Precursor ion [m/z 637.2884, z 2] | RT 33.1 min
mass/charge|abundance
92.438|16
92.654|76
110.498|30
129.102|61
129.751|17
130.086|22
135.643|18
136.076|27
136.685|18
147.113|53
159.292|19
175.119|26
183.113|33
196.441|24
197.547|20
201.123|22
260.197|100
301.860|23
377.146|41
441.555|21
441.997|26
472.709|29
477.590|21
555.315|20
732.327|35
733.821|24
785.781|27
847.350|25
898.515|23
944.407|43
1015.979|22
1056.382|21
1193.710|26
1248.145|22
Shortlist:
1. VTEPDGSSYYR, probability 0.99
PTMs: none
Mass error: +0.0 ppm
Share of listed intensity explained: 23%
Source protein: Metalloendopeptidase (MEP1B, A0A671UT47)
Location: 542-552
Species: Sparus aurata
Observed mass: 1272.562 Da
Residues whose order the peaks leave open: V1-T2, G6-Y10
Fragment assignments: {"175.119": "y1 +R", "732.327": "y6", "847.350": "y7 +D", "944.407": "y8 +P", "472.709": "y8++", "201.123": "b2 +VT", "183.113": "b2-H2O", "136.076": "Y immonium"}

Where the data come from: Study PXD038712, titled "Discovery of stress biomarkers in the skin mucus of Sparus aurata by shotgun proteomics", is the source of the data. Organism: Sparus aurata. The sample: material: skin mucus; treatment: hypoxia. The proteins had been digested by trypsin. The instrument was Q Exactive.